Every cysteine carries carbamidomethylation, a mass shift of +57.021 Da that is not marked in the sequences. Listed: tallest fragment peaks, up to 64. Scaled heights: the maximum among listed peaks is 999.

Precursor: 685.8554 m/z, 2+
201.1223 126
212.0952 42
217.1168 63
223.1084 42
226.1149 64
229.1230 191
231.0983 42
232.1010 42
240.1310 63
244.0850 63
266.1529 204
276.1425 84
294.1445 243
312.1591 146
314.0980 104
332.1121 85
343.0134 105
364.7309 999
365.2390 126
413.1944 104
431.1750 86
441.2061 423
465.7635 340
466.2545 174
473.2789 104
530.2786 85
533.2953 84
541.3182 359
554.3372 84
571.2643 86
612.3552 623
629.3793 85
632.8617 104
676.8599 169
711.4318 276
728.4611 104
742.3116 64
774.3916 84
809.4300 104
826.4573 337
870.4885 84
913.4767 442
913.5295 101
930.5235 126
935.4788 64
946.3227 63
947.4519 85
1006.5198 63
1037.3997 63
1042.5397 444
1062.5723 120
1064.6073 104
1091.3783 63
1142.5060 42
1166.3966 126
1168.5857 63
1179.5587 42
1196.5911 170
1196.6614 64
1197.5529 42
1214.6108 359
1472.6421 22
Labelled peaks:
- 629.3793: y5
- 728.4611: y6
- 364.7309: y6²⁺
- 930.5235: y8
- 465.7635: y8²⁺
- 530.2786: y9²⁺
- 312.1591: b3
- 441.2061: b4
- 742.3116: b7
- 1196.5911: b11
- 541.3182: y4-NH3
- 612.3552: y5-NH3
- 711.4318: y6-NH3
- 826.4573: y7-NH3
- 913.4767: y8-NH3
- 1042.5397: y9-NH3
- 294.1445: b3-H2O
- 1179.5587: b11-NH3
- 676.8599: prec-H2O²⁺
- 314.0980: ESD-H2O internal
- 332.1121: ESD internal
Peptide matches:
  (pyro)-QTVESDVANLRR	good
Chemical formula: C56H95N19O21; Theoretical neutral mass: 1369.6950 Da; Error: +0.9 ppm; Matched intensity: 60%; Bonds covered: 5 of 11; Order taken from the database: Q1-V3, S5-D6, A8-R11

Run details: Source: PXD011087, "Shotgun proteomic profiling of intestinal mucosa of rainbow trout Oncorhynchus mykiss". Derived from Oncorhynchus mykiss. The sample: material: posterior intestinal mucosa; treatment: Yersinia ruckeri biotype 2 (A7959-11) bath exposure; time: 3 days post exposure; extract: FASP tryptic digest. Protein digestion was performed with trypsin. Instrument = TripleTOF 5600.